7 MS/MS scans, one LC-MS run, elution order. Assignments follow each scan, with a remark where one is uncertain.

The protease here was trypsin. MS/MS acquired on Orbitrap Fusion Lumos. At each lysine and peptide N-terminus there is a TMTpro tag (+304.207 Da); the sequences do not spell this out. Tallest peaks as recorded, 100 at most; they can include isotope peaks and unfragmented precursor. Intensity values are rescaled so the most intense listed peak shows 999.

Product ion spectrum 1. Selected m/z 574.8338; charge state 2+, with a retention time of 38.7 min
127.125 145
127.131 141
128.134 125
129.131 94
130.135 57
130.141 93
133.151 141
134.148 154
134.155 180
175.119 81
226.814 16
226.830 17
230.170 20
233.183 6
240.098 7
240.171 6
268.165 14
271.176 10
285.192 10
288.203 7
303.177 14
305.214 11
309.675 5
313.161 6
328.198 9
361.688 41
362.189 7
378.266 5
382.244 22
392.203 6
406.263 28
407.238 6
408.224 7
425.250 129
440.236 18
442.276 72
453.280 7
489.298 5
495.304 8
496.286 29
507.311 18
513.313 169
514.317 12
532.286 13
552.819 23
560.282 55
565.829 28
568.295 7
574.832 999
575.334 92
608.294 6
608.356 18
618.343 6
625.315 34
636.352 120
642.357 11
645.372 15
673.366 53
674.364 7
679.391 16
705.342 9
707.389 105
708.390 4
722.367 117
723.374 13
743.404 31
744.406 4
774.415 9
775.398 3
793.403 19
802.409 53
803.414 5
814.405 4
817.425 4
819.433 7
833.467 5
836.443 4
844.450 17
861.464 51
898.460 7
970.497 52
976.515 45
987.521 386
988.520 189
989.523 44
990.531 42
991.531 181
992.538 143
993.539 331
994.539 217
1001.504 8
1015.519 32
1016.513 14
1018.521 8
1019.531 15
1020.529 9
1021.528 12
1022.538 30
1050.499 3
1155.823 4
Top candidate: TTEAPGLR (firm)
Measured neutral mass: 1147.653 Da | Order taken from the database: P5-G6
Peak annotations: 127.125 reporter ion | 127.131 reporter ion | 128.134 reporter ion | 129.131 reporter ion | 130.135 reporter ion | 130.141 reporter ion | 133.151 reporter ion | 134.148 reporter ion | 134.155 reporter ion | 175.119 y1 | 268.165 internal PGL | 271.176 y2-17 | 288.203 y2 | 305.214 tag ion | 328.198 y3-17 | 378.266 a1 | 406.263 b1 | 425.250 y4-17 | 442.276 y4 | 489.298 b2-18 | 496.286 y5-17 | 507.311 b2 | 513.313 y5 | 514.317 y5 iso1 | 565.829 prec-18^2 | 574.832 prec^2 | 575.334 prec^2 iso1 | 608.356 a3 | 618.343 b3-18 | 636.352 b3 | 642.357 y6 | 679.391 a4 | 707.389 b4 | 708.390 b4 iso1 | 743.404 y7 | 744.406 y7 iso1 | 833.467 a6 | 861.464 b6

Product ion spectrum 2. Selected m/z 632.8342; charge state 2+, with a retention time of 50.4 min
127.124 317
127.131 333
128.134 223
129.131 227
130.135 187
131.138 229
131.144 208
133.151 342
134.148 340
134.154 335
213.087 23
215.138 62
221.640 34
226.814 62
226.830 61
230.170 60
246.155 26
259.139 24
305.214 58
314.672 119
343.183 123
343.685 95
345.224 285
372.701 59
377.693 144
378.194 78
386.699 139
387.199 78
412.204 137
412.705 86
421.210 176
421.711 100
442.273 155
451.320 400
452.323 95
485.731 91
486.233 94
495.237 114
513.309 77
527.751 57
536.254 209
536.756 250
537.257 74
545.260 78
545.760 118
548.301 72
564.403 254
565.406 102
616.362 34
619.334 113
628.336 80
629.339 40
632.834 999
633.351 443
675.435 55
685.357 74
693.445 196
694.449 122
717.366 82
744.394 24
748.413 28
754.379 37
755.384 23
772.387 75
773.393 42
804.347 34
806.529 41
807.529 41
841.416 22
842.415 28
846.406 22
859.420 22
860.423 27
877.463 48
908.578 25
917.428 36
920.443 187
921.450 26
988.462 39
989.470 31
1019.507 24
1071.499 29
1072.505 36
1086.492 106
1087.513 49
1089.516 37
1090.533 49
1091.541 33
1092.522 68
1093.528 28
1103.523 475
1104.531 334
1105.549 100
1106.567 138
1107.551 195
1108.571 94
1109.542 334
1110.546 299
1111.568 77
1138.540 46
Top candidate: NEAWDVAR (good)
Measured neutral mass: 1263.654 Da | Order taken from the database: W4-D5
Peak annotations: 127.124 reporter ion | 127.131 reporter ion | 128.134 reporter ion | 129.131 reporter ion | 130.135 reporter ion | 131.138 reporter ion | 131.144 reporter ion | 133.151 reporter ion | 134.148 reporter ion | 134.154 reporter ion | 246.155 y2 | 305.214 tag ion | 345.224 y3 | 548.301 b2 | 619.334 b3 | 632.834 prec^2 | 717.366 y6 | 846.406 y7 | 920.443 b5 | 921.450 b5 iso1 | 1019.507 b6 | 1090.533 b7 | 1091.541 b7 iso1
Looks chimeric with: HADGSSETIELK, 3+, precursor 632.35. Ions: 451.320 y1 | 513.309 b2 | 564.403 y2 | 628.336 b3 | 685.357 b4 | 693.445 y3 | 772.387 b5 | 806.529 y4 | 859.420 b6 | 988.462 b7 | 1089.516 b8

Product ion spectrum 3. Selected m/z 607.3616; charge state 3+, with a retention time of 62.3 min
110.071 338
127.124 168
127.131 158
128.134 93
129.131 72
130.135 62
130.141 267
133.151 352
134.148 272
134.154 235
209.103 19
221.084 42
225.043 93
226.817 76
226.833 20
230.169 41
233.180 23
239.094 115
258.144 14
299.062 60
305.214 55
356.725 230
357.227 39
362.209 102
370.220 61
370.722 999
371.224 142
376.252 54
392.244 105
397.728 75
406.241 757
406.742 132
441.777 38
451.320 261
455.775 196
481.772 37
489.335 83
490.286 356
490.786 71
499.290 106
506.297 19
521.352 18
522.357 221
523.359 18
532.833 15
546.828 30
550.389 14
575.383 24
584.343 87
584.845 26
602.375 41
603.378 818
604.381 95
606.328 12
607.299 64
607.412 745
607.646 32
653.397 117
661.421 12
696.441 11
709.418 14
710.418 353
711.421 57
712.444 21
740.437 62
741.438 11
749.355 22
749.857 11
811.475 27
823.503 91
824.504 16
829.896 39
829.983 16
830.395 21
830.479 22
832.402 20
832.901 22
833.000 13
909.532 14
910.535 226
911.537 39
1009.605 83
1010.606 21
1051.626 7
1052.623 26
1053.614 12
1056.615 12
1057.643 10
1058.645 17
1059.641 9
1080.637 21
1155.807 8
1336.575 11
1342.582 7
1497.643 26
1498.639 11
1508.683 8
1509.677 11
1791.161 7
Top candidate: ALNHAVSLGMAK (firm)
Measured neutral mass: 1819.063 Da | Order taken from the database: none
Peak annotations: 110.071 imm H | 127.124 reporter ion | 127.131 reporter ion | 128.134 reporter ion | 129.131 reporter ion | 130.135 reporter ion | 130.141 reporter ion | 133.151 reporter ion | 134.148 reporter ion | 134.154 reporter ion | 209.103 internal HA | 258.144 internal AVS | 305.214 tag ion | 362.209 b4-17^2 | 370.722 b4^2 | 371.224 b4^2 iso1 | 376.252 b1 | 397.728 b5-17^2 | 406.241 b5^2 | 406.742 b5^2 iso1 | 451.320 y1 | 455.775 b6^2 | 489.335 b2 | 490.286 b7-18^2 | 490.786 b7-18^2 iso1 | 499.290 b7^2 | 522.357 y2 | 523.359 y2 iso1 | 546.828 b8-18^2 | 575.383 a3 | 584.343 b9^2 | 584.845 b9^2 iso1 | 603.378 b3 | 604.381 b3 iso1 | 653.397 y3 | 710.418 y4 | 711.421 y4 iso1 | 712.444 a4 | 740.437 b4 | 741.438 b4 iso1 | 811.475 b5 | 823.503 y5 | 824.504 y5 iso1 | 910.535 b6 | 911.537 b6 iso1 | 1009.605 y7 | 1010.606 y7 iso1 | 1080.637 y8

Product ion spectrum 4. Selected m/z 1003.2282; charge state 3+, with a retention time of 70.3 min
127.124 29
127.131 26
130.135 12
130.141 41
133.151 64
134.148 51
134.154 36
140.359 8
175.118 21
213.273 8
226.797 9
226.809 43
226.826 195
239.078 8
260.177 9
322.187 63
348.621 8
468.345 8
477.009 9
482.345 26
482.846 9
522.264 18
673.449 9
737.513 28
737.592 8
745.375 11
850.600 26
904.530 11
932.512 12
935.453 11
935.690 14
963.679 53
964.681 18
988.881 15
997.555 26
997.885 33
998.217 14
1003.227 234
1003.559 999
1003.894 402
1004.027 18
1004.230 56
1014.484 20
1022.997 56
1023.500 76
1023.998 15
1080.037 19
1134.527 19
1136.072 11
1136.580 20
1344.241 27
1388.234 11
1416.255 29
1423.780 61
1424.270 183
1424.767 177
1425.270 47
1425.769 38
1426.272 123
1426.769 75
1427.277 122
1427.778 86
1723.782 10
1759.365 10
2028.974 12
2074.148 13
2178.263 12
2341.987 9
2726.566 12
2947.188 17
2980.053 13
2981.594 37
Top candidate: KLIPPSQTFPRPAPMSEAEFR (good)
Measured neutral mass: 3006.663 Da | Order taken from the database: P4-R11, P12-E17, A18-E19
Peak annotations: 127.124 reporter ion | 127.131 reporter ion | 130.135 reporter ion | 130.141 reporter ion | 133.151 reporter ion | 134.148 reporter ion | 134.154 reporter ion | 175.118 y1 | 322.187 y2 | 482.345 b3^2 | 482.846 b3^2 iso1 | 522.264 y4 | 737.513 b1 | 850.600 b2 | 935.690 a3 | 963.679 b3 | 964.681 b3 iso1 | 997.555 prec-17^3 | 997.885 prec-17^3 iso1 | 998.217 prec-17^3 iso2 | 1003.227 prec^3 | 1014.484 y18-17^2 | 1022.997 y18^2 | 1023.500 y18^2 iso1 | 1023.998 y18^2 iso2 | 1134.527 y10 | 1136.072 y20^2 | 1136.580 y20^2 iso1

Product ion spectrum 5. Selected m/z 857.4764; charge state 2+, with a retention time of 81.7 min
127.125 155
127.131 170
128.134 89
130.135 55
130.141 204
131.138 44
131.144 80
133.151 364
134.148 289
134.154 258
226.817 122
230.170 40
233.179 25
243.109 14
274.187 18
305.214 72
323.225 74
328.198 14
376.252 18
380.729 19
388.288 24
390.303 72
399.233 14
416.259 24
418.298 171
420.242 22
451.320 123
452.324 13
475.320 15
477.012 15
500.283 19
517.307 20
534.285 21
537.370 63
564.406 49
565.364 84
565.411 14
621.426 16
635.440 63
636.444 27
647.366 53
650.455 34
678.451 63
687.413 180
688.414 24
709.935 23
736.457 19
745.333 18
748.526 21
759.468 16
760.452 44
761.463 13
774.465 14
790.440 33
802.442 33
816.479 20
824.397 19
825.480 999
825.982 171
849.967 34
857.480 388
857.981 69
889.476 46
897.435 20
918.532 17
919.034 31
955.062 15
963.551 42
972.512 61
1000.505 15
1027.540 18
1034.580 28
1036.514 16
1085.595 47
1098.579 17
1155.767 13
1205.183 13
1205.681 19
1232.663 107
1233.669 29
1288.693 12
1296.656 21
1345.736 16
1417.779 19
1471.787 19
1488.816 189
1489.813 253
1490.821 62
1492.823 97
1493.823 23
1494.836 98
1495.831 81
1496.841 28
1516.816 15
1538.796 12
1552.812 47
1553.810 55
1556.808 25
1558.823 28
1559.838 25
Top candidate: LFLM(+15.99)SDAVTAGLR (firm)
Measured neutral mass: 1712.938 Da | Order taken from the database: A10-R13
Peak annotations: 127.125 reporter ion | 127.131 reporter ion | 128.134 reporter ion | 130.135 reporter ion | 130.141 reporter ion | 131.138 reporter ion | 131.144 reporter ion | 133.151 reporter ion | 134.148 reporter ion | 134.154 reporter ion | 305.214 tag ion | 328.198 y3-17 | 390.303 a1 | 399.233 y4-17 | 416.259 y4 | 418.298 b1 | 500.283 y5-17 | 517.307 y5 | 537.370 a2 | 565.364 b2 | 650.455 a3 | 678.451 b3 | 687.413 y7 | 688.414 y7 iso1 | 802.442 y8 | 825.480 b4 | 857.480 prec^2 | 857.981 prec^2 iso1 | 889.476 y9 | 963.551 b6-64 | 972.512 y10-64 | 1027.540 b6 | 1034.580 b7-64 | 1036.514 y10 | 1085.595 y11-64 | 1098.579 b7 | 1232.663 y12-64 | 1233.669 y12-64 iso1 | 1296.656 y12

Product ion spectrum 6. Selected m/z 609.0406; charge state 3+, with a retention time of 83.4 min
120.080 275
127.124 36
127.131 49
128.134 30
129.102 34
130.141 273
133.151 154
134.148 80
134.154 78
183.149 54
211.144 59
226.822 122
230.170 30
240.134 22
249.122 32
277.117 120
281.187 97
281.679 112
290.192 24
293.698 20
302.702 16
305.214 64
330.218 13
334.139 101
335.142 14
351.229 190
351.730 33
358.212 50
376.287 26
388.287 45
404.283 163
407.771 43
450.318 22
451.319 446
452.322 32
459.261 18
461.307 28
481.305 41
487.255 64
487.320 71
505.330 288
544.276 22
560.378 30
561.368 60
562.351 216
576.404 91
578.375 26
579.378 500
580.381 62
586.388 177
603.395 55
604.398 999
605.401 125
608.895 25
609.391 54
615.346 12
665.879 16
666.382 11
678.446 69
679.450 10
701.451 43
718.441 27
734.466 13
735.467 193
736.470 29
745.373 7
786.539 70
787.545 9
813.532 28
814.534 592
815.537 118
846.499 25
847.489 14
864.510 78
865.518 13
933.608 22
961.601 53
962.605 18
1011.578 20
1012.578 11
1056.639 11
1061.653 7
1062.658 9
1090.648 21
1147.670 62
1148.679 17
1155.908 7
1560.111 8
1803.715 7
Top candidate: VTVPLFEGVQK (firm)
Measured neutral mass: 1824.100 Da | Order taken from the database: none
Peak annotations: 120.080 imm F | 127.124 reporter ion | 127.131 reporter ion | 128.134 reporter ion | 130.141 reporter ion | 133.151 reporter ion | 134.148 reporter ion | 134.154 reporter ion | 183.149 internal PL-28 | 211.144 internal PL | 249.122 internal FE-28 | 277.117 internal FE | 281.679 y2-17^2 | 290.192 y2^2 | 305.214 tag ion | 334.139 internal FEG | 335.142 internal FEG iso1 | 358.212 internal PLF | 376.287 a1 | 404.283 b1 | 451.319 y1 | 452.322 y1 iso1 | 487.255 internal PLFE | 487.320 b2-18 | 505.330 b2 | 544.276 internal PLFEG | 561.368 y2-18 | 562.351 y2-17 | 576.404 a3 | 579.378 y2 | 580.381 y2 iso1 | 586.388 b3-18 | 604.398 b3 | 605.401 b3 iso1 | 678.446 y3 | 679.450 y3 iso1 | 701.451 b4 | 718.441 y4-17 | 735.467 y4 | 736.470 y4 iso1 | 786.539 a5 | 787.545 a5 iso1 | 814.534 b5 | 815.537 b5 iso1 | 846.499 y5-18 | 847.489 y5-17 | 864.510 y5 | 865.518 y5 iso1 | 933.608 a6 | 961.601 b6 | 962.605 b6 iso1 | 1011.578 y6 | 1012.578 y6 iso1 | 1090.648 b7 | 1147.670 b8 | 1148.679 b8 iso1

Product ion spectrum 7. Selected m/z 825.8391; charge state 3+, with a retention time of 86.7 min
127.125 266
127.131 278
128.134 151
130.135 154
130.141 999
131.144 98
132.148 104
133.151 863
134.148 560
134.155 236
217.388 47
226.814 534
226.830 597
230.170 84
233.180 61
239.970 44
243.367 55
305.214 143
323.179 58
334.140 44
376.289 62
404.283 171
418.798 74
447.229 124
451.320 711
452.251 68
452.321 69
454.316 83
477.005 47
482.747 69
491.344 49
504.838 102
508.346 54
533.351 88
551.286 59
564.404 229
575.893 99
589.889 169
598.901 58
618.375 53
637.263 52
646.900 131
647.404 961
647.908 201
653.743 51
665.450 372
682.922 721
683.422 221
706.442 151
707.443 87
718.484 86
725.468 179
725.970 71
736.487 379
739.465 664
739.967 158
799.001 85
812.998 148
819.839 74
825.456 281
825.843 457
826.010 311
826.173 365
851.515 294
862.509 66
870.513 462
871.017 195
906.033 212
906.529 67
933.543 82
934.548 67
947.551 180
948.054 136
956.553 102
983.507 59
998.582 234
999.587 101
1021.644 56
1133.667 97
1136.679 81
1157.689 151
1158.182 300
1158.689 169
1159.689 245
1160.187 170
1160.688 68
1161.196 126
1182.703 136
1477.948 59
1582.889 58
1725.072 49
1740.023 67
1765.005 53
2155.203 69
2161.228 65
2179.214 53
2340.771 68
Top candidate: VKATGLDALFDATIK (tentative); VKATGLDALFDATLK (speculative)
Measured neutral mass: 2474.495 Da
Peak annotations (best match): 127.125 reporter ion | 127.131 reporter ion | 128.134 reporter ion | 130.135 reporter ion | 130.141 reporter ion | 131.144 reporter ion | 132.148 reporter ion | 133.151 reporter ion | 134.148 reporter ion | 134.155 reporter ion | 305.214 tag ion | 334.140 internal FDA | 376.289 a1 | 404.283 b1 | 418.798 b2^2 | 451.320 y1 | 452.321 y1 iso1 | 454.316 b3^2 | 504.838 b4^2 | 533.351 b5^2 | 564.404 y2 | 589.889 b6^2 | 647.404 b7^2 | 647.908 b7^2 iso1 | 665.450 y3 | 682.922 b8^2 | 683.422 b8^2 iso1 | 718.484 y4-18 | 736.487 y4 | 739.465 b9^2 | 739.967 b9^2 iso1 | 812.998 b10^2 | 819.839 prec-18^3 | 825.843 prec^3 | 826.173 prec^3 iso1 | 851.515 y5 | 870.513 b11^2 | 871.017 b11^2 iso1 | 906.033 b12^2 | 906.529 b12^2 iso1 | 947.551 b13-18^2 | 948.054 b13-18^2 iso1 | 956.553 b13^2 | 998.582 y6 | 999.587 y6 iso1 | 1182.703 y8 | 1740.023 b11